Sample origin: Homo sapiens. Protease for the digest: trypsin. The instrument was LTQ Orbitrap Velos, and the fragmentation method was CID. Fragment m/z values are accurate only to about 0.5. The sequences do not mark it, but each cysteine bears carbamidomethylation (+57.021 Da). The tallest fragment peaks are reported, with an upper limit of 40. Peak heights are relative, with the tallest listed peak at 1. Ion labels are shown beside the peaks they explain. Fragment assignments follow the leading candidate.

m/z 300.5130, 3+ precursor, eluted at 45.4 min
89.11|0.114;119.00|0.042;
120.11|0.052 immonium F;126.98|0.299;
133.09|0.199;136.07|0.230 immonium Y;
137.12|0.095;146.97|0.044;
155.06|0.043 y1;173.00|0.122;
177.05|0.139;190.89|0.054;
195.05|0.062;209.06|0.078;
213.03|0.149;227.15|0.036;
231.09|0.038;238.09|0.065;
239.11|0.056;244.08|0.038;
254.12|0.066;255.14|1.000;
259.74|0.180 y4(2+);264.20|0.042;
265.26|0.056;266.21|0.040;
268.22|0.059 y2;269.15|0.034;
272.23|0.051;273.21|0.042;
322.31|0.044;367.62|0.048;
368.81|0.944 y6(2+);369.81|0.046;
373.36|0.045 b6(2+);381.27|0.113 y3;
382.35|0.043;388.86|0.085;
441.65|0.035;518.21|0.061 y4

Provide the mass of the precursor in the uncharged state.
898.517 Da. Working: subtract the proton mass 1.00728 from the m/z, then multiply by 3.

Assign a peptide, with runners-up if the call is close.
YFAHIIK[Label:13C(6)15N(2)]
Confidence in the match: very high

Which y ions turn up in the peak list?
y1, y2, y3, y4 and y6.

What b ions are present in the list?
b6.